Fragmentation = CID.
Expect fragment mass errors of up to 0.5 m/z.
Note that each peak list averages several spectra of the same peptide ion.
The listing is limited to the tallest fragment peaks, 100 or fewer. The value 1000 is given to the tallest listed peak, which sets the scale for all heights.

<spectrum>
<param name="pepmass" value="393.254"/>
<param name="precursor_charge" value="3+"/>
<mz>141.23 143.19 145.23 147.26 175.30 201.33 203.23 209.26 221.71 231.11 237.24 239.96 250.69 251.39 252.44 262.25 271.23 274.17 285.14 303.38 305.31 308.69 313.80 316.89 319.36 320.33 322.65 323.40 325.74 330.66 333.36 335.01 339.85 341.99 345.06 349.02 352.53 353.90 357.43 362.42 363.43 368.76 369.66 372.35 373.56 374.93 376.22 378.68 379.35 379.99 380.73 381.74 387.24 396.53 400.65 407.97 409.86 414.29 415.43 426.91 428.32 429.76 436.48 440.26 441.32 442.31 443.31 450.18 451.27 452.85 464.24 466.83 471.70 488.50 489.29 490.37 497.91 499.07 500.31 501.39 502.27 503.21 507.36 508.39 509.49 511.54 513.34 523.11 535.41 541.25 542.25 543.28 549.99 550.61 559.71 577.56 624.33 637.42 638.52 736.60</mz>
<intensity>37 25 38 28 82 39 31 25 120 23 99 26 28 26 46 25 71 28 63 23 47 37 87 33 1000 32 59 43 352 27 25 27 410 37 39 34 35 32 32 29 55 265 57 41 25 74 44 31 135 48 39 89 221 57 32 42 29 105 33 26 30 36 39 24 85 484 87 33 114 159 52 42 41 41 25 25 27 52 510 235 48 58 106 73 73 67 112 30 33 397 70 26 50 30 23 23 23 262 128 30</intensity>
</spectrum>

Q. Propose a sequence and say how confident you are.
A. (itraq8)-HVHLLVR [confident]

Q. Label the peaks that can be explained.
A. b1^2 (221.71), y2 (274.17), y5^2 (319.36), b3^2 (339.85), y6^2 (368.76), y3 (387.24), a1 (414.29), b1 (442.31), b1+i (443.31), b5^2 (452.85), y4 (500.31), a2 (513.34), b2 (541.25), b2+i (542.25), y5 (637.42), y5+i (638.52)

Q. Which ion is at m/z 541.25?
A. You are looking at b2 at m/z 541.25, which corresponds to the first 2 residues (HV), charge 1+.

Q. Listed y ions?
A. y2, y3, y4, y5 and y6.

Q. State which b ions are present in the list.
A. b1, b2, b3 and b5.

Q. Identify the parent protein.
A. NADPH-dependent thioredoxin reductase 3 (NTRC, O22229), residues 254 to 260.